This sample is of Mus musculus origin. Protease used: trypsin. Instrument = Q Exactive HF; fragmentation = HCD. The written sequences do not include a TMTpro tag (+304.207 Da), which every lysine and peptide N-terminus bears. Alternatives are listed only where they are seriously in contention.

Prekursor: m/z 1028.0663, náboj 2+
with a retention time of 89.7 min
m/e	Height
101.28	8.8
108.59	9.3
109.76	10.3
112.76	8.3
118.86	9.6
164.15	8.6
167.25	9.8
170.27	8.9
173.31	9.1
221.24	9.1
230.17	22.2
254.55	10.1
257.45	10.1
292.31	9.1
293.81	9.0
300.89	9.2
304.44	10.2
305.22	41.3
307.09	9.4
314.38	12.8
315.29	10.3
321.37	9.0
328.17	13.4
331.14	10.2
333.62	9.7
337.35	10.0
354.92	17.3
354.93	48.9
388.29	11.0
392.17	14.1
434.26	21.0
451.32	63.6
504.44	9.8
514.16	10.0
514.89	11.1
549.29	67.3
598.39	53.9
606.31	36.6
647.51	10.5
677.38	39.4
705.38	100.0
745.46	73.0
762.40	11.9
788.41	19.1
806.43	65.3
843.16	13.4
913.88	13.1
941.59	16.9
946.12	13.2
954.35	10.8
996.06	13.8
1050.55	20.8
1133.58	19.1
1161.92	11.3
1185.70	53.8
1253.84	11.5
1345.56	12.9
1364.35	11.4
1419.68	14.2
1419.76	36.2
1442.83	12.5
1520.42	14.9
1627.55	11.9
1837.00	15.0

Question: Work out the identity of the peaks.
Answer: 451.32 (y1 +K), 598.39 (y2 +F), 745.46 (y3 +F), 434.26 (b1 +E), 549.29 (b2 +D), 606.31 (b3 +G), 705.38 (b4 +V), 806.43 (b5 +T), 1050.55 (b7 +PF), 941.59 (y5-CH4SO), 1185.70 (y7-CH4SO), 788.41 (b5-H2O), 1133.58 (b8-CH4SO), 677.38 (a4), 996.06 (precursor-CH4SO 2+), 392.17 (int PFM[Oxidation]), 305.22 (intact tag)

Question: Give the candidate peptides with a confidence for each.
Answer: EDGVTPFM[Oxidation]IFFK 99%